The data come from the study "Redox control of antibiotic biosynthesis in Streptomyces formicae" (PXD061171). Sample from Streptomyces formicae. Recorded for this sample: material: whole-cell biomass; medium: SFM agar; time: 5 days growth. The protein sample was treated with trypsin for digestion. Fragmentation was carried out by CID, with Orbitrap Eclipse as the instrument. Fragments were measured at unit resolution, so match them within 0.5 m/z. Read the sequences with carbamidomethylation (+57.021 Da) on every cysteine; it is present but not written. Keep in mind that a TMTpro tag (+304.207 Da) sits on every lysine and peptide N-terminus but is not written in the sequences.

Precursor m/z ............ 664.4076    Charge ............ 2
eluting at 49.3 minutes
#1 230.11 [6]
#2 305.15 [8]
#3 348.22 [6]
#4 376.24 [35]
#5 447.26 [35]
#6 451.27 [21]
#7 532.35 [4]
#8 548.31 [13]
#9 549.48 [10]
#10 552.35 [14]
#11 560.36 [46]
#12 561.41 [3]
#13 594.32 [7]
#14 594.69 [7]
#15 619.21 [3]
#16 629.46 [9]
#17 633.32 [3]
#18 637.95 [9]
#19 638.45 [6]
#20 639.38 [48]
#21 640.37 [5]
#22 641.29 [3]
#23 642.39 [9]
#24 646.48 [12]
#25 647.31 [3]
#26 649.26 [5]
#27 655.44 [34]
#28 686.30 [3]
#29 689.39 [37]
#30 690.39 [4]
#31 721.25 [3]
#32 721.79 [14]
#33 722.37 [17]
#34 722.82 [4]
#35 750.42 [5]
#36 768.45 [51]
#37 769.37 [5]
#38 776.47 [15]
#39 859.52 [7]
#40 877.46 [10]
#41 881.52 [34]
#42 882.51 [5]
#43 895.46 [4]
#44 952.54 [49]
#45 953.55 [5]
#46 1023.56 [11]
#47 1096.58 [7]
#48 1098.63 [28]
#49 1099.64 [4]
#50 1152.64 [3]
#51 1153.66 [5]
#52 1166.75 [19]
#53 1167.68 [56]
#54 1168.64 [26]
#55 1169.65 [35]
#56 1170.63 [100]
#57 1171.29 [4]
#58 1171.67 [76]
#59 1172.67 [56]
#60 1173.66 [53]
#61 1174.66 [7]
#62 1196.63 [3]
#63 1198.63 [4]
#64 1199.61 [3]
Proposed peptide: AAIESTK
ID confidence: 0.99
Other possibilities: n/a
Modifications: only the fixed ones | Chemical formula: C46[13C]14H104N10[15N]4O18 | Error: +0.2 ppm | Explained intensity: 42% | Bond coverage: 6 of 6 | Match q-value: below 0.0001 | From protein: Succinate dehydrogenase flavoprotein subunit (KY5_4959c, A0A291QEP0) | Observed mass: 1326.801 Da | Order taken from the database: none
Labelled peaks: y4 (768.45) | y6 (952.54) | y3 (639.38) | b3 (560.36) | b4 (689.39) | b1 (376.24) | b2 (447.26) | prec-H2O^2 (655.44) | y5 (881.52) | y1 (451.27) | b5 (776.47) | y2 (552.35) | b6 (877.46) | b6-H2O (859.52) | a1 (348.22) | y4 M+1 (769.37) | y4-H2O (750.42) | y5 M+1 (882.51) | y6 M+1 (953.55) | y3 M+1 (640.37) | b4 M+1 (690.39) | a3 (532.35) | b3 M+1 (561.41)